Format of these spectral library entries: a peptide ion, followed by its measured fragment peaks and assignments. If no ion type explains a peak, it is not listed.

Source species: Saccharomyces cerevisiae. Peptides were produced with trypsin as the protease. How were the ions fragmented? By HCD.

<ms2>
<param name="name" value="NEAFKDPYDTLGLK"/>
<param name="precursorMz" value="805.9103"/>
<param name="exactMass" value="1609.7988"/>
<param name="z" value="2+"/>
<Mz>102.055 120.081 129.103 130.087 136.076 147.114 216.099 226.084 244.093 260.198 276.172 298.105 315.132 317.219 391.203 430.305 477.201 531.354 684.368 687.308 797.393 906.500 1003.515 1021.526 1149.623 1296.698 1367.736</Mz>
<rel>88 276 730 142 557 300 222 104 888 113 174 103 686 280 67 90 65 200 57 77 89 1000 90 589 347 197 108</rel>
<assignment>"imm E" "imm F" "y1-H2O" "y1-NH3" "imm Y" "y1" "a2" "b2-H2O" "b2" "y2" "internal FK" "b3-NH3" "b3" "y3" "internal FKD" "y4" "internal PYDT" "y5" "y12++" "b6-H2O" "p-NH3++" "y8" "y9-H2O" "y9" "y10" "y11" "y12"</assignment>
</ms2>
Confidence in the match: firm

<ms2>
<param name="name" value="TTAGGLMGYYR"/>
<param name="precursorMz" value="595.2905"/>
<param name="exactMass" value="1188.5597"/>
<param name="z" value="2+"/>
<Mz>104.053 136.076 158.093 175.106 175.120 185.092 186.090 203.102 256.130 558.271 689.315 802.390 859.424 916.439 987.474</Mz>
<rel>260 572 167 261 558 557 243 181 161 335 410 101 315 841 1000</rel>
<assignment>"imm M" "imm Y" "y1-NH3" "a2" "y1" "b2-H2O" "internal AGG" "b2" "b3-H2O" "y4" "y5" "y6" "y7" "y8" "y9"</assignment>
</ms2>
Confidence in the match: firm